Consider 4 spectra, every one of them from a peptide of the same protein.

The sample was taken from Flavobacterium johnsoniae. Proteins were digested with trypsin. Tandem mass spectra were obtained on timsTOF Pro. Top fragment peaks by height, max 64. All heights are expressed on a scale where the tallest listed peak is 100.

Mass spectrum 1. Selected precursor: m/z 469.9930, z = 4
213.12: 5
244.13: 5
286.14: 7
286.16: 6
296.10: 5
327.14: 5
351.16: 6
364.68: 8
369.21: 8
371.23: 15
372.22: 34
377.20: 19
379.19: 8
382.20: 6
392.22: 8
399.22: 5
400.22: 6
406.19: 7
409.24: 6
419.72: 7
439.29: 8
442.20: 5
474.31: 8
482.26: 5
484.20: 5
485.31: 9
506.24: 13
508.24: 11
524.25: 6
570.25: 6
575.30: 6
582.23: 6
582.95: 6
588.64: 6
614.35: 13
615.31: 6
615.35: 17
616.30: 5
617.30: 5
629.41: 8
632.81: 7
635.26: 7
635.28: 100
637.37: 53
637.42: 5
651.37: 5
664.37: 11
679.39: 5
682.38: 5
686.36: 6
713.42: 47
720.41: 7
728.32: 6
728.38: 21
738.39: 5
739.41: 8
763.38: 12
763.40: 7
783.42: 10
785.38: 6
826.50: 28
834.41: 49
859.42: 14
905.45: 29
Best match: LKELEDMIAAKEEAMR (99%)
Labelled peaks: 371.23 [b3], 377.20 [y3], 382.20 [y6++], 400.22 [int. AAKE], 506.24 [y4], 575.30 [y10++], 588.64 [y15+++], 632.81 [y11++], 635.28 [y5], 686.36 [b12++], 728.38 [b6], 763.38 [y6], 834.41 [y7], 859.42 [b7], 905.45 [y8]
Likely co-fragmented peptide: ILVELPGAK, charge 2, m/z 470.30; its peaks: 372.22 [y4], 485.31 [y5], 614.35 [y6], 713.42 [y7], 826.50 [y8]

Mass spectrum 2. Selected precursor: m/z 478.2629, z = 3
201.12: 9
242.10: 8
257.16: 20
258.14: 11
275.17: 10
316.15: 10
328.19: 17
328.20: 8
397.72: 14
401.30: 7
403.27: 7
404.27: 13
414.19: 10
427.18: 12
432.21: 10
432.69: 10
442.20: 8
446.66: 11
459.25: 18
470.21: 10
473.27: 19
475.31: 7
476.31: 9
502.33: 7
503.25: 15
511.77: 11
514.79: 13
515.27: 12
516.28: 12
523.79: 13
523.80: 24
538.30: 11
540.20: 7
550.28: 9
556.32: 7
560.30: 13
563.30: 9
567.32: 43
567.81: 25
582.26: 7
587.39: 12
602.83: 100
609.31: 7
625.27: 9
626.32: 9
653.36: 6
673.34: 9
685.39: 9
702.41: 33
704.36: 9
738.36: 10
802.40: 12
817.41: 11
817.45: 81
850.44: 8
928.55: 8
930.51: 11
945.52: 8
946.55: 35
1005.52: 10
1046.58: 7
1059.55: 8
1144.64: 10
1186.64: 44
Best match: DLASTKDDLAKQK (99%)
Labelled peaks: 201.12 [a2], 257.16 [y2-H2O], 258.14 [y2-NH3], 275.17 [y2], 328.20 [int. AKQ], 403.27 [y3], 432.21 [int. STKD], 473.27 [y8++], 514.79 [y9-H2O++], 515.27 [y9-NH3++], 523.80 [y9++], 567.32 [y10++], 587.39 [y5], 602.83 [y11++], 685.39 [y6-NH3], 702.41 [y6], 817.45 [y7], 1046.58 [y9], 1186.64 [y11-H2O]

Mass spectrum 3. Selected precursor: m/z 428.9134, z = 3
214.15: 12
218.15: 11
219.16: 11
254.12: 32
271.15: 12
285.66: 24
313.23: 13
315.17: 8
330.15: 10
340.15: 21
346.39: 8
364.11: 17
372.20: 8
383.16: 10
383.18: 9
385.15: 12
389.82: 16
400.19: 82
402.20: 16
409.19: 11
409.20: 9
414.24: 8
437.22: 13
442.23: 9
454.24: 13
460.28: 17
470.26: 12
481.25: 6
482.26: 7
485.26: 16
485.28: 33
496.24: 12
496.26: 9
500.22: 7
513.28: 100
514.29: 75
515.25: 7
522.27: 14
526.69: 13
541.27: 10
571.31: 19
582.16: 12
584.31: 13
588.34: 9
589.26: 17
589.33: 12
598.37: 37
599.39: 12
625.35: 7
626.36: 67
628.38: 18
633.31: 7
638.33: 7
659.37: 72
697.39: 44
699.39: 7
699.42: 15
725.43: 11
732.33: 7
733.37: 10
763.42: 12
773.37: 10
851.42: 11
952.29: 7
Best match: NRELLAQLEAK (99%)
Labelled peaks: 218.15 [y2], 254.12 [b2-NH3], 271.15 [b2], 285.66 [y5-H2O++], 372.20 [a3], 383.16 [b3-NH3], 400.19 [b3], 460.28 [y4], 485.28 [a4], 496.26 [b4-NH3], 513.28 [b4], 571.31 [y5-NH3], 588.34 [y5], 626.36 [b5], 659.37 [y6], 697.39 [b6]

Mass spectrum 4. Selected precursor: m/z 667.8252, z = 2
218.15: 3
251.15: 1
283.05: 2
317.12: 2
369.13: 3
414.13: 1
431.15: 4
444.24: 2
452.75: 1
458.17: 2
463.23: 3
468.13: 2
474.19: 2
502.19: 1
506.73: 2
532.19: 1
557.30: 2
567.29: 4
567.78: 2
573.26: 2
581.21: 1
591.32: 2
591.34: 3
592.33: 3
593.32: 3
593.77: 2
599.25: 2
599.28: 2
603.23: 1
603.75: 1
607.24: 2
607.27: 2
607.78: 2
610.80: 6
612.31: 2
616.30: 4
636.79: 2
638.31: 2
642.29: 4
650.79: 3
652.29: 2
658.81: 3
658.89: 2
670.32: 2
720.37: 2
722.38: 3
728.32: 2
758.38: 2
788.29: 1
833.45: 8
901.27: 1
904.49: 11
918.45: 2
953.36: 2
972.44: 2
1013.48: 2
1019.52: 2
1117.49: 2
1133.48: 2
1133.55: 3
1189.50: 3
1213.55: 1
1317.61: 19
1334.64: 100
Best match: NSNDALEKNMAK (99%)
Labelled peaks: 218.15 [y2], 414.13 [b4-NH3], 431.15 [b4], 444.24 [y8-NH3++], 452.75 [y8++], 463.23 [y4], 474.19 [a5], 502.19 [b5], 567.29 [y10++], 591.32 [y5], 610.80 [y11++], 658.81 [precursor-H2O++], 720.37 [y6], 833.45 [y7], 904.49 [y8], 1019.52 [y9], 1117.49 [b10], 1133.55 [y10], 1334.64 [precursor]

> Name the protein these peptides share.
Chemotaxis protein MotB (SAMN05444388_10823, A0A1M6PAU9).

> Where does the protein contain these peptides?
DLASTKDDLAKQK (66-78), NSNDALEKNMAK (101-112), NRELLAQLEAK (113-123), LKELEDMIAAKEEAMR (141-156).

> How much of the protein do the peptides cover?
Covered: 52 of 314 residues = 17%.